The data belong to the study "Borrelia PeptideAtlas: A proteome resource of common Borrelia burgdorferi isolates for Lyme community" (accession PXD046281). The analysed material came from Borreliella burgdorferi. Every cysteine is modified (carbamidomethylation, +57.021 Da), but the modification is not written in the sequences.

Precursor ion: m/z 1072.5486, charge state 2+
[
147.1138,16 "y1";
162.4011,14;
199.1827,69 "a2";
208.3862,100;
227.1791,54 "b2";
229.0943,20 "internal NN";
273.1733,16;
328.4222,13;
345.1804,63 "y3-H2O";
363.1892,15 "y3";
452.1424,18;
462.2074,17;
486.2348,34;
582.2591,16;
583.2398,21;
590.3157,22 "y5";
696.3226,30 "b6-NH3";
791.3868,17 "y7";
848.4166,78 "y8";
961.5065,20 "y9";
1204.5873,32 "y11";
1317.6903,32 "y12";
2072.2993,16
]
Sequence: ILEENNIINEIGSNNIESK selected as M+1 (45%); alternatively ILEEN[Deamidated]NIINEIGSNNIESK (25%); alternatively ILEENN[Deamidated]IINEIGSNNIESK (20%)
Neutral mass: 2143.083 Da (M+1 peak)